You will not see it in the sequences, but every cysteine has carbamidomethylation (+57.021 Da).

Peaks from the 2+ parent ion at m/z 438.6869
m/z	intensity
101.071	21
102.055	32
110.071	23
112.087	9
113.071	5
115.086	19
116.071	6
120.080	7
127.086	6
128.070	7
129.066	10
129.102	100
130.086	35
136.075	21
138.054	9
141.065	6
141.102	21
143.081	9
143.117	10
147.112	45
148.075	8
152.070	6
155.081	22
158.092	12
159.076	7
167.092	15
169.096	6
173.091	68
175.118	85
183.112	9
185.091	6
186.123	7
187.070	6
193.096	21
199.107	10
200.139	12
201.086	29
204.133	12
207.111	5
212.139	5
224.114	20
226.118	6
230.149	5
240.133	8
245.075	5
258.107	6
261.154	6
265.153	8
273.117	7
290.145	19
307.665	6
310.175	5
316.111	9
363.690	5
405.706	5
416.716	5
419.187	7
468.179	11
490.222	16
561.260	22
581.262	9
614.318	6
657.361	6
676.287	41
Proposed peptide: AEDAAEDR
ID confidence: 0.99
Formula: C33H53N11O17
Theoretical neutral mass: 875.3621 Da
Precursor error: -3.2 ppm
Intensity explained: 37%
Cleavages seen: 6 of 7
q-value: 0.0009
Neutral mass: 875.359 Da
Ions assigned:
mz,ion
175.118,y_1
290.145,y_2
419.187,y_3
490.222,y_4
561.260,y_5
676.287,y_6
201.086,b_2
316.111,b_3
158.092,y_1-NH3
273.117,y_2-NH3
173.091,a_2
258.107,int DAA
102.055,immonium E
112.087,immonium R-NH3

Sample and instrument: The enzyme used for digestion was trypsin. Instrument: Q Exactive HF, HCD.